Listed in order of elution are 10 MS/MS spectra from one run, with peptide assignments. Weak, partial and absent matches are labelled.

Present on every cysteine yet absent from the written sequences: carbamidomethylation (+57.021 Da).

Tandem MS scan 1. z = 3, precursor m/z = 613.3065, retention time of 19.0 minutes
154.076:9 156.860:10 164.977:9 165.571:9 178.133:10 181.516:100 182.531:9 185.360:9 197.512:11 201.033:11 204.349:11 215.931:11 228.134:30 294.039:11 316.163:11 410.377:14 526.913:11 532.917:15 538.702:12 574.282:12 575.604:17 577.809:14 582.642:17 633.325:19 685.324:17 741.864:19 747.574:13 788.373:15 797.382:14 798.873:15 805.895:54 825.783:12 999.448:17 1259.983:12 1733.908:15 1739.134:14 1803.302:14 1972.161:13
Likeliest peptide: VQQIANGKVEYEATCK
Match confidence: 0.90
Error: -3.4 ppm; From protein: Uncharacterized protein (CHLRE_03g143827v5, A0A2K3DV21); Position in protein: 653-668; Neutral mass: 1836.898 Da; Order not shown by the fragments: V1-Q2, A5-K8, V9-T14, C15-K16
Ions assigned:
154.076 9 y2^2
156.860 10 ?
164.977 9 ?
165.571 9 ?
178.133 10 ?
181.516 100 ?
182.531 9 ?
185.360 9 ?
197.512 11 ?
201.033 11 ?
204.349 11 ?
215.931 11 ?
228.134 30 b2
294.039 11 ?
316.163 11 ?
410.377 14 ?
526.913 11 ?
532.917 15 ?
538.702 12 ?
574.282 12 ?
575.604 17 ?
577.809 14 ?
582.642 17 ?
633.325 19 ?
685.324 17 y12^2
741.864 19 y13^2
747.574 13 ?
788.373 15 ?
797.382 14 y14-NH3^2
798.873 15 ?
805.895 54 y14^2
825.783 12 ?
999.448 17 y8
1259.983 12 ?
1733.908 15 ?
1739.134 14 ?
1803.302 14 ?
1972.161 13 ?

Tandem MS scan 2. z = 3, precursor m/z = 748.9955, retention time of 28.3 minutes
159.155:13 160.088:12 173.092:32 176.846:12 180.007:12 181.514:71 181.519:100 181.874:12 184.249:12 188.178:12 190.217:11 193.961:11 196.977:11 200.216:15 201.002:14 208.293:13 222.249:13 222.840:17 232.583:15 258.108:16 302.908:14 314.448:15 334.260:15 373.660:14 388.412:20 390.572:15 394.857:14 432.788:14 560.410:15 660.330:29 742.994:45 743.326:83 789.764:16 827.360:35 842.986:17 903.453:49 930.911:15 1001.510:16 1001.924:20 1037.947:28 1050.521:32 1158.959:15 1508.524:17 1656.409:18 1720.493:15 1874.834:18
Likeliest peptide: QEAM(+15.99)EKEM(+15.99)GEFGSVEDIQR
Match confidence: 0.60
Neutral mass: 2243.965 Da
Ions assigned:
159.155 13 ?
160.088 12 ?
173.092 32 ?
176.846 12 ?
180.007 12 ?
181.514 71 ?
181.519 100 ?
181.874 12 ?
184.249 12 ?
188.178 12 ?
190.217 11 ?
193.961 11 ?
196.977 11 ?
200.216 15 ?
201.002 14 ?
208.293 13 ?
222.249 13 ?
222.840 17 ?
232.583 15 ?
258.108 16 b2
302.908 14 ?
314.448 15 ?
334.260 15 ?
373.660 14 ?
388.412 20 ?
390.572 15 ?
394.857 14 ?
432.788 14 ?
560.410 15 ?
660.330 29 y5
742.994 45 prec-H2O^3
743.326 83 prec-NH3^3
789.764 16 ?
827.360 35 ?
842.986 17 ?
903.453 49 y8
930.911 15 ?
1001.510 16 ?
1001.924 20 ?
1037.947 28 ?
1050.521 32 y9
1158.959 15 ?
1508.524 17 ?
1656.409 18 ?
1720.493 15 ?
1874.834 18 ?

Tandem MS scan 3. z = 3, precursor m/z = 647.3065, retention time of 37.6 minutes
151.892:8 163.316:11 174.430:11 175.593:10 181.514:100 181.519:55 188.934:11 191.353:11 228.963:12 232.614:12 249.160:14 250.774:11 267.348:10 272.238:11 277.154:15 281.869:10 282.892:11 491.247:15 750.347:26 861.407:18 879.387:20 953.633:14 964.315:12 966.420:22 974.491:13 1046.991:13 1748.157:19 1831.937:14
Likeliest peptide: YLAAQQADLSEQMDGTAK
Match confidence: 0.90
Error: -0.8 ppm; Neutral mass: 1938.898 Da; Order not shown by the fragments: Y1-L2, A3-D8, Q12-M13, D14-K18
Ions assigned:
151.892 8 ?
163.316 11 ?
174.430 11 ?
175.593 10 ?
181.514 100 ?
181.519 55 ?
188.934 11 ?
191.353 11 ?
228.963 12 ?
232.614 12 ?
249.160 14 a2
250.774 11 ?
267.348 10 ?
272.238 11 ?
277.154 15 b2
281.869 10 ?
282.892 11 ?
491.247 15 y5
750.347 26 y7
861.407 18 b8
879.387 20 y8
953.633 14 ?
964.315 12 ?
966.420 22 y9
974.491 13 b9
1046.991 13 ?
1748.157 19 ?
1831.937 14 ?

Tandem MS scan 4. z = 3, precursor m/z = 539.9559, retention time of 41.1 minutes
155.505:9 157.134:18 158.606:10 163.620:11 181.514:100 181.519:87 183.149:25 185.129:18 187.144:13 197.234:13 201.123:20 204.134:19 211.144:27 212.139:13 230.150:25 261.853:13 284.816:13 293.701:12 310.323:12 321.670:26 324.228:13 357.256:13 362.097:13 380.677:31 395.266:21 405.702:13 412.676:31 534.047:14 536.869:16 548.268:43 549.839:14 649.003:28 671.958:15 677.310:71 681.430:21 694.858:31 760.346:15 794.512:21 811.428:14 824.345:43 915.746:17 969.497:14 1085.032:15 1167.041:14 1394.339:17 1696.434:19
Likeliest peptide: TKPLLAGLM(+15.99)ESEQGK
Match confidence: 0.90
Error: +0.9 ppm; From protein: Uncharacterized protein (CHLRE_06g275250v5, A0A2K3DNL9); Position in protein: 346-360; Neutral mass: 1616.846 Da; Order not shown by the fragments: T1-K2, P3-G7, S11-Q13, G14-K15
Ions assigned:
155.505 9 ?
157.134 18 ?
158.606 10 ?
163.620 11 ?
181.514 100 ?
181.519 87 ?
183.149 25 ?
185.129 18 ?
187.144 13 ?
197.234 13 ?
201.123 20 ?
204.134 19 y2
211.144 27 ?
212.139 13 b2-H2O
230.150 25 b2
261.853 13 ?
284.816 13 ?
293.701 12 ?
310.323 12 ?
321.670 26 ?
324.228 13 int PLL
357.256 13 ?
362.097 13 ?
380.677 31 y7-CH4SO^2
395.266 21 int PLLA
405.702 13 ?
412.676 31 y7^2
534.047 14 ?
536.869 16 ?
548.268 43 y5
549.839 14 ?
649.003 28 ?
671.958 15 ?
677.310 71 y6
681.430 21 b7
694.858 31 y13^2
760.346 15 y7-CH4SO
794.512 21 b8
811.428 14 ?
824.345 43 y7
915.746 17 ?
969.497 14 ?
1085.032 15 ?
1167.041 14 ?
1394.339 17 ?
1696.434 19 ?

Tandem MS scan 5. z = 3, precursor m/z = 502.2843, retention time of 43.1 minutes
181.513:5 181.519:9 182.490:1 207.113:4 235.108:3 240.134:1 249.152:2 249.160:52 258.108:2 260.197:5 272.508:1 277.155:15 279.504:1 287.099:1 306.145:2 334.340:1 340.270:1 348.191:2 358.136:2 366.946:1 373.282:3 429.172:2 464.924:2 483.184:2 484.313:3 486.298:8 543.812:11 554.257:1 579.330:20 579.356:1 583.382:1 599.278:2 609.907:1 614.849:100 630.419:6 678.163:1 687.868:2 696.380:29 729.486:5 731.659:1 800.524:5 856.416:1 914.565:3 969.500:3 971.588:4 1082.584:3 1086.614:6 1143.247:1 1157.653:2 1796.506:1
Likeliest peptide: LYAADGNAVKELLK
Match confidence: 0.99
Error: +0.9 ppm; From protein: Uncharacterized protein (CHLRE_17g721250v5, A0A2K3CQB1); Position in protein: 86-99; Neutral mass: 1503.831 Da; Order not shown by the fragments: K10-E11, L13-K14
Ions assigned:
181.513 5 ?
181.519 9 ?
182.490 1 ?
207.113 4 int YA-CO
235.108 3 int YA
240.134 1 ?
249.152 2 ?
249.160 52 a2
258.108 2 int AAD
260.197 5 y2
272.508 1 ?
277.155 15 b2
279.504 1 ?
287.099 1 int DGN
306.145 2 int YAA
334.340 1 ?
340.270 1 ?
348.191 2 b3
358.136 2 int ADGN
366.946 1 ?
373.282 3 y3
429.172 2 ?
464.924 2 ?
483.184 2 ?
484.313 3 y4-H2O
486.298 8 y9^2
543.812 11 y10^2
554.257 1 ?
579.330 20 y11^2
579.356 1 ?
583.382 1 ?
599.278 2 ?
609.907 1 ?
614.849 100 y12^2
630.419 6 y5
678.163 1 ?
687.868 2 y13-NH3^2
696.380 29 y13^2
729.486 5 y6
731.659 1 ?
800.524 5 y7
856.416 1 ?
914.565 3 y8
969.500 3 ?
971.588 4 y9
1082.584 3 ?
1086.614 6 y10
1143.247 1 ?
1157.653 2 y11
1796.506 1 ?

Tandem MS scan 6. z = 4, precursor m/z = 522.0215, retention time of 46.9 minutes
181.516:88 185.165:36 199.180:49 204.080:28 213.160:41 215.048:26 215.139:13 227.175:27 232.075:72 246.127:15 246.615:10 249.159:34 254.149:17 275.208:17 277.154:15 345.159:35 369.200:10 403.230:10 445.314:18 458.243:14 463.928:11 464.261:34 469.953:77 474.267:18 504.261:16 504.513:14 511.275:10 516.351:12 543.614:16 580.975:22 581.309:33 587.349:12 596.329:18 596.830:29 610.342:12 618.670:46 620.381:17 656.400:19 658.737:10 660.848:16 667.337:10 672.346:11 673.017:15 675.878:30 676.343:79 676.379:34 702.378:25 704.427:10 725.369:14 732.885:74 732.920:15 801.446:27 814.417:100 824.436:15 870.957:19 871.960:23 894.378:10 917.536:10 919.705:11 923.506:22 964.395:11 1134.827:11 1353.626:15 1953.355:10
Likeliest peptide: ACLLYLCADRDAFAGIKK
Match confidence: 0.99
Error: +1.0 ppm; From protein: Central pair complex 1 (CPC1, Q6J4H1); Position in protein: 1770-1787; Neutral mass: 2084.057 Da; Order not shown by the fragments: A8-F13, G15-I16
Ions assigned:
181.516 88 ?
185.165 36 ?
199.180 49 ?
204.080 28 a2
213.160 41 ?
215.048 26 ?
215.139 13 ?
227.175 27 ?
232.075 72 b2
246.127 15 ?
246.615 10 ?
249.159 34 ?
254.149 17 ?
275.208 17 y2
277.154 15 ?
345.159 35 b3
369.200 10 ?
403.230 10 ?
445.314 18 y4
458.243 14 b4
463.928 11 ?
464.261 34 ?
469.953 77 ?
474.267 18 ?
504.261 16 y17^4
504.513 14 y17^4 M+1
511.275 10 ?
516.351 12 y5
543.614 16 ?
580.975 22 y15^3
581.309 33 y15^3 M+1
587.349 12 ?
596.329 18 y11^2
596.830 29 ?
610.342 12 ?
618.670 46 y16^3
620.381 17 ?
656.400 19 ?
658.737 10 ?
660.848 16 ?
667.337 10 y12-H2O^2
672.346 11 ?
673.017 15 ?
675.878 30 ?
676.343 79 y12^2
676.379 34 ?
702.378 25 ?
704.427 10 ?
725.369 14 ?
732.885 74 y13^2
732.920 15 ?
801.446 27 ?
814.417 100 y14^2
824.436 15 ?
870.957 19 y15^2
871.960 23 ?
894.378 10 ?
917.536 10 ?
919.705 11 ?
923.506 22 ?
964.395 11 ?
1134.827 11 ?
1353.626 15 ?
1953.355 10 ?
Another precursor seems to contribute: VLLGGTVVVDVAAGHR/3 at m/z 521.64, with 213.160 is b2, 369.200 is y3, 511.275 is y5, 610.342 is y6, 725.369 is y7, 824.436 is y8, 923.506 is y9

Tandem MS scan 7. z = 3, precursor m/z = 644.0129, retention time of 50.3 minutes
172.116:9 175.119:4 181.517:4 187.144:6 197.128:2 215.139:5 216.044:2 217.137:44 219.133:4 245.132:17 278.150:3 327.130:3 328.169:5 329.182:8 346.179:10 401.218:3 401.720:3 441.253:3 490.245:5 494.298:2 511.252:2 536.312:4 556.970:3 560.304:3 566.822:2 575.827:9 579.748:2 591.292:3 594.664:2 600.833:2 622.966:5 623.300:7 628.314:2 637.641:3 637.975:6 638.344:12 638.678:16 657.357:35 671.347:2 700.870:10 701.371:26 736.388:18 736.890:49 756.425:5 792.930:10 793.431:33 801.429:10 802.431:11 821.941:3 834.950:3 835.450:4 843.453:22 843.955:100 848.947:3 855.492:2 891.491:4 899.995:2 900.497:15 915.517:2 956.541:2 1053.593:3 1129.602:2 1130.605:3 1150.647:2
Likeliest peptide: MLTLASNERIPLTPSMR
Match confidence: 0.99
Error: -0.4 ppm; Neutral mass: 1929.017 Da; Order not shown by the fragments: N7-I10, P11-L12, P14-M16
Ions assigned:
172.116 9 ?
175.119 4 y1
181.517 4 ?
187.144 6 ?
197.128 2 ?
215.139 5 ?
216.044 2 ?
217.137 44 a2
219.133 4 ?
245.132 17 b2
278.150 3 ?
327.130 3 ?
328.169 5 b3-H2O
329.182 8 ?
346.179 10 b3
401.218 3 y7^2
401.720 3 ?
441.253 3 b4-H2O
490.245 5 y4
494.298 2 ?
511.252 2 ?
536.312 4 ?
556.970 3 ?
560.304 3 ?
566.822 2 ?
575.827 9 ?
579.748 2 ?
591.292 3 y5
594.664 2 ?
600.833 2 ?
622.966 5 ?
623.300 7 ?
628.314 2 ?
637.641 3 ?
637.975 6 ?
638.344 12 prec-NH3^3
638.678 16 prec-NH3^3 M+1
657.357 35 y11^2
671.347 2 ?
700.870 10 y12^2
701.371 26 ?
736.388 18 y13^2
736.890 49 ?
756.425 5 ?
792.930 10 y14^2
793.431 33 ?
801.429 10 y7
802.431 11 ?
821.941 3 ?
834.950 3 ?
835.450 4 ?
843.453 22 y15^2
843.955 100 ?
848.947 3 ?
855.492 2 ?
891.491 4 y16-NH3^2
899.995 2 y16^2
900.497 15 ?
915.517 2 ?
956.541 2 ?
1053.593 3 y9-NH3
1129.602 2 b10
1130.605 3 ?
1150.647 2 ?

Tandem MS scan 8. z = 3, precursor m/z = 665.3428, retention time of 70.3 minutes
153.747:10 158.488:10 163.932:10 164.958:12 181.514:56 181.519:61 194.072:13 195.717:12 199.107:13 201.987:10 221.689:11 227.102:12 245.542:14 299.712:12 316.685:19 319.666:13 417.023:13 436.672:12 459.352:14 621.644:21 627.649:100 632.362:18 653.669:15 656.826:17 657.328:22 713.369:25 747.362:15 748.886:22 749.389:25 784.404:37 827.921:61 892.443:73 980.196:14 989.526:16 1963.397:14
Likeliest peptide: LPESAAIMSYLADRFPGR
Match confidence: 0.90
Error: -1.3 ppm; From protein: Glutathione S-transferase (CHLRE_05g247550v5, A0A2K3DS20); Position in protein: 106-123; Neutral mass: 1993.007 Da; Order not shown by the fragments: M8-D13, R14-R18
Ions assigned:
153.747 10 ?
158.488 10 ?
163.932 10 ?
164.958 12 ?
181.514 56 ?
181.519 61 ?
194.072 13 ?
195.717 12 ?
199.107 13 ?
201.987 10 ?
221.689 11 ?
227.102 12 ?
245.542 14 ?
299.712 12 ?
316.685 19 y5^2
319.666 13 ?
417.023 13 ?
436.672 12 ?
459.352 14 ?
621.644 21 ?
627.649 100 y17^3
632.362 18 y5
653.669 15 ?
656.826 17 y11^2
657.328 22 y11^2 M+1
713.369 25 y12^2
747.362 15 ?
748.886 22 y13^2
749.389 25 y13^2 M+1
784.404 37 y14^2
827.921 61 y15^2
892.443 73 y16^2
980.196 14 ?
989.526 16 ?
1963.397 14 ?

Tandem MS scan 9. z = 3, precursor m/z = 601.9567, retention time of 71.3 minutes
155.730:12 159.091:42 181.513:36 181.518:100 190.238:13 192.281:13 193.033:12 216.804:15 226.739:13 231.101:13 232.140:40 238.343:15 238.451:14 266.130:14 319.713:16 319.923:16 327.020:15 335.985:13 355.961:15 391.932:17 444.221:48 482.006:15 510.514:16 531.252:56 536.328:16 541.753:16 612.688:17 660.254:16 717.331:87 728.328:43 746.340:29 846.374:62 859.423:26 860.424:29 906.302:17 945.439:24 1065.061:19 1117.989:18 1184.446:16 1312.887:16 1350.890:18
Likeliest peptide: ELGM(+15.99)DLALVEWSPDGR
Match confidence: 0.90
Error: -1.5 ppm; From protein: Intraflagellar transport protein 121 (CHLRE_11g475000v5, A8JFR3); Position in protein: 156-171; Neutral mass: 1802.848 Da; Order not shown by the fragments: E1-A7, P13-D14, G15-R16
Ions assigned:
155.730 12 ?
159.091 42 imm W
181.513 36 ?
181.518 100 ?
190.238 13 ?
192.281 13 ?
193.033 12 ?
216.804 15 ?
226.739 13 ?
231.101 13 ?
232.140 40 y2
238.343 15 ?
238.451 14 ?
266.130 14 y5^2
319.713 16 ?
319.923 16 ?
327.020 15 ?
335.985 13 ?
355.961 15 ?
391.932 17 ?
444.221 48 y4
482.006 15 ?
510.514 16 ?
531.252 56 y5
536.328 16 ?
541.753 16 ?
612.688 17 ?
660.254 16 ?
717.331 87 y6
728.328 43 b7-H2O
746.340 29 b7
846.374 62 y7
859.423 26 b8
860.424 29 b8 M+1
906.302 17 ?
945.439 24 y8
1065.061 19 ?
1117.989 18 ?
1184.446 16 ?
1312.887 16 ?
1350.890 18 ?

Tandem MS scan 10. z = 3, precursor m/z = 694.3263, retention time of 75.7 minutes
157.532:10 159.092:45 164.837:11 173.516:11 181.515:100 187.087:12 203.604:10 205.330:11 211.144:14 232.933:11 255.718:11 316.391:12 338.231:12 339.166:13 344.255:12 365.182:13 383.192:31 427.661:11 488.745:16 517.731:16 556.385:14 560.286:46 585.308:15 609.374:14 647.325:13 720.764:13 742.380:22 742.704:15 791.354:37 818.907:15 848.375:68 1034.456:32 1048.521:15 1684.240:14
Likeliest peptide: EGLTPLMYAAWGCAPNAMK
Match confidence: 0.90
Error: -0.5 ppm; From protein: Flagellar associated protein (CHLRE_14g614850v5, A0A2K3CXH6); Position in protein: 556-574; Neutral mass: 2079.957 Da; Order not shown by the fragments: E1-M7, Y8-A10, C13-A14, P15-K19
Ions assigned:
157.532 10 ?
159.092 45 imm W
164.837 11 ?
173.516 11 ?
181.515 100 ?
187.087 12 ?
203.604 10 ?
205.330 11 ?
211.144 14 int PL
232.933 11 ?
255.718 11 ?
316.391 12 ?
338.231 12 ?
339.166 13 ?
344.255 12 ?
365.182 13 ?
383.192 31 b4-H2O
427.661 11 ?
488.745 16 ?
517.731 16 y9^2
556.385 14 ?
560.286 46 y5
585.308 15 ?
609.374 14 ?
647.325 13 int PLMYAA
720.764 13 ?
742.380 22 b7
742.704 15 ?
791.354 37 y7
818.907 15 ?
848.375 68 y8
1034.456 32 y9
1048.521 15 ?
1684.240 14 ?

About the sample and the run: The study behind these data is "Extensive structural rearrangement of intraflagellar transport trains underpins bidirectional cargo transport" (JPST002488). Species of origin: Chlamydomonas reinhardtii. Sample details: strain: CC-4422 (dhc1b-3, mt+); genotype: dhc1b-3 temperature-sensitive dynein-2 heavy chain mutant; material: cilia; treatment: 34 °C for 10 hours, in situ DSSO cross-linking; medium: Tris-acetate-phosphate (TAP); extract: DSSO cross-linked peptides, size exclusion chromatography fraction; fraction: SEC C4. Proteolysis was carried out with trypsin. The mass spectrometer was Orbitrap Eclipse.